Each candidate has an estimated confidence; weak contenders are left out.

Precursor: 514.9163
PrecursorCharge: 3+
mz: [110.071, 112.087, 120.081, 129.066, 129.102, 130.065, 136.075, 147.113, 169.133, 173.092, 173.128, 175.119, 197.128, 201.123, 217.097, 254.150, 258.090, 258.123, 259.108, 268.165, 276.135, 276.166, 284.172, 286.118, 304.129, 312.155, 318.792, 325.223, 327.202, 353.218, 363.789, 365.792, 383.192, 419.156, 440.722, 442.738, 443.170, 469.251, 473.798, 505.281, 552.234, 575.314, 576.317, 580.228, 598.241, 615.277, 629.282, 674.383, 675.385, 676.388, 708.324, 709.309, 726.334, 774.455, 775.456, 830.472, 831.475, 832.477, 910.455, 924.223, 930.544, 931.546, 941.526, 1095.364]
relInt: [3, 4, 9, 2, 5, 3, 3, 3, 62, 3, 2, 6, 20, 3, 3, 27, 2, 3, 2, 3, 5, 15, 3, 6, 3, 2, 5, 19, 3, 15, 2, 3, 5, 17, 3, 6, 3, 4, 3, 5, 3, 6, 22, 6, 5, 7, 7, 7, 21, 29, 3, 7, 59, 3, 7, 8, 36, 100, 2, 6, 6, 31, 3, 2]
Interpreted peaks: 147.11 is y1 +K, 284.17 is y2 +H, 469.25 is y4 +AN, 629.28 is y5 +C(cam), 726.33 is y6 +P, 910.46 is y8 +AI, 304.13 is b2 +(ac)-NF, 419.16 is b3 +D, 129.10 is y1-H2O, 709.31 is y6-NH3, 286.12 is b2-H2O, 615.28 is b5-H2O, 129.07 is a1, 276.14 is a2, 443.17 is internal-PC(cam)AN, 580.23 is internal-PC(cam)ANH, 110.07 is immonium H, 120.08 is immonium F
ID: (ac)-NFDLTAIPC(cam)ANHK
ID confidence: fairly high
PTMs: acetylation on the N-terminus and carbamidomethylation on C9
Chemical formula: C67H103N19O21S
Calculated mass: 1541.7297 Da
Precursor mass error: -1.7 ppm
Backbone bonds with an ion: 8 of 12
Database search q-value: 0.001
Protein's organism: Homo sapiens
Measured neutral mass: 1541.727 Da
Order taken from the database: N1-F2, L4-T5, A6-I7, A10-N11

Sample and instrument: The specimen is from Homo sapiens. The sample: strain: HEK293T; material: cell lysate pulldown; extract: neutravidin affinity pulldown. For digestion, trypsin was used. Acquisition instrument: Orbitrap Exploris 480. Processing: isotope clusters collapsed and converted to charge 1; other peaks left as measured.